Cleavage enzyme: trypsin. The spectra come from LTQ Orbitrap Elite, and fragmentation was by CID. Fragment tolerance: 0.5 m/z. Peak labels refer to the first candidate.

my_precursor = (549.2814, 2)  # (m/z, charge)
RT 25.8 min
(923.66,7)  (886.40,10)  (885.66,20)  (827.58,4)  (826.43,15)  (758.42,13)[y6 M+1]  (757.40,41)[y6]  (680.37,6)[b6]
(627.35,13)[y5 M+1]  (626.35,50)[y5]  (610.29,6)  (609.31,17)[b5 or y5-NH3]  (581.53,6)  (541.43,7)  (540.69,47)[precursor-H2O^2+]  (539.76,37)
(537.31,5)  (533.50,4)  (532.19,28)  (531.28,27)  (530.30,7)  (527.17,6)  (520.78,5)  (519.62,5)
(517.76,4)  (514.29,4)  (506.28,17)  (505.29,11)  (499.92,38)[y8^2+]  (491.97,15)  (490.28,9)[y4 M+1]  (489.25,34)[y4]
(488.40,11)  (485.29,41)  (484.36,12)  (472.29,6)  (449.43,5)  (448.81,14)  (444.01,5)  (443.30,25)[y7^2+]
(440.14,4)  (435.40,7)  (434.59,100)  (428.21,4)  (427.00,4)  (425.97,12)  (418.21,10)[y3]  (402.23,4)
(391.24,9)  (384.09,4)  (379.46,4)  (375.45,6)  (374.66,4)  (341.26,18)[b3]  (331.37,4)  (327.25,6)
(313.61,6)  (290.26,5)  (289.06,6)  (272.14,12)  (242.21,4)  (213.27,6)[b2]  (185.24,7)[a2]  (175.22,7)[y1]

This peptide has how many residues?
9 amino acid residues.

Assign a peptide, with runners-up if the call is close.
VLQMHANER - 0.99

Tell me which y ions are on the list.
y1, y3, y4, y5, y6, y7 and y8.

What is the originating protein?
Elongation factor G (fusA, A0A1E7YXP9), residues 362 to 370.